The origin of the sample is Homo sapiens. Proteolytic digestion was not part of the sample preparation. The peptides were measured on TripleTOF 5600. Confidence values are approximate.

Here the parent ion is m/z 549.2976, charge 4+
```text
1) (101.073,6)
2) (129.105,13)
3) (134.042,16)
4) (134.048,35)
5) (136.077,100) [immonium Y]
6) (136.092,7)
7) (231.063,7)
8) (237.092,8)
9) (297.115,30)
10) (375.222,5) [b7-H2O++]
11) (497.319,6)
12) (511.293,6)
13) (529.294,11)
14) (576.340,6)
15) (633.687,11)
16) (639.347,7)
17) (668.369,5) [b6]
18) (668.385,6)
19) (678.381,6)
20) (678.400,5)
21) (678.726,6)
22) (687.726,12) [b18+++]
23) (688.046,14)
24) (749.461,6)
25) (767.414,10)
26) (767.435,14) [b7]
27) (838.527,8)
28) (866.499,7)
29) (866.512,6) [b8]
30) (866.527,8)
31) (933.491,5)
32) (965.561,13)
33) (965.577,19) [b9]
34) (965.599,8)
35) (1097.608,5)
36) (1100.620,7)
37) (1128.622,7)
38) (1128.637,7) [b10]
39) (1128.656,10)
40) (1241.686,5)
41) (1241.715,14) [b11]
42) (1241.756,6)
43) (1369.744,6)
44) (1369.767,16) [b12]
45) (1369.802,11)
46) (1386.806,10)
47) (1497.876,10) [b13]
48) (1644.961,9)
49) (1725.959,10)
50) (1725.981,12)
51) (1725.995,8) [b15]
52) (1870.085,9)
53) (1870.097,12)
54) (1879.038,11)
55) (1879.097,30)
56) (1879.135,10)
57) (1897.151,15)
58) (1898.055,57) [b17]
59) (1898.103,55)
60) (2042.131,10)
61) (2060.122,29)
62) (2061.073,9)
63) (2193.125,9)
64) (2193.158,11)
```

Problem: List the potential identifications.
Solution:
- GPQEKKVVVYLQKLDTAYD [almost certain]

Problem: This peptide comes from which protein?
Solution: Dipeptidyl peptidase 1 (CTSC, P53634), residues 58 to 76.

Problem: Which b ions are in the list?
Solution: b6, b7, b8, b9, b10, b11, b12, b13, b15, b17 and b18.

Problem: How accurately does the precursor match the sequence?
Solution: Expected m/z 549.2993; deviation -3.1 ppm.

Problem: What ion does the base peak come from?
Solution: You are looking at immonium Y at m/z 136.077, which corresponds to the immonium ion of tyrosine.